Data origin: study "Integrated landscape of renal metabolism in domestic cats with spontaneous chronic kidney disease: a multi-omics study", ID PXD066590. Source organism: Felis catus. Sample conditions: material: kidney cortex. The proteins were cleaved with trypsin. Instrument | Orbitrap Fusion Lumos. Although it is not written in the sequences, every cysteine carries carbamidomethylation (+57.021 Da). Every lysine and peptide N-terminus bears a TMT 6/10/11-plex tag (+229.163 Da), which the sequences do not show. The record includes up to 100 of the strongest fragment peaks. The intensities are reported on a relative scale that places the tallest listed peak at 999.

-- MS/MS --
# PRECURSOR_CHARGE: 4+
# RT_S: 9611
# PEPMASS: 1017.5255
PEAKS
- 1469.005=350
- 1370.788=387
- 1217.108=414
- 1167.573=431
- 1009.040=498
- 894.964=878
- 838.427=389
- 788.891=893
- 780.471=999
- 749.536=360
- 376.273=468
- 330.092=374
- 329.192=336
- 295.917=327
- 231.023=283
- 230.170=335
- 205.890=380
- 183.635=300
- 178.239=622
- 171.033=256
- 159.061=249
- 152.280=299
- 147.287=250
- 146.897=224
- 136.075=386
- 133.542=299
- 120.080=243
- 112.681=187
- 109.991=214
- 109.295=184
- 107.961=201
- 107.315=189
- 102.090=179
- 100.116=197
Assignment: VESFEEVARGGADVIINCTGVWAGSLQPDPLLQPGR
Probability correct: 60%
Close rivals: none in contention
Observed mass: 4066.073 Da
Fragment matches:
120.080,immonium F
230.170,intact tag
329.192,y3
780.471,y7
788.891,b13(2+)
838.427,b14(2+)
894.964,b15(2+)
1167.573,b20(2+)
1217.108,b21(2+)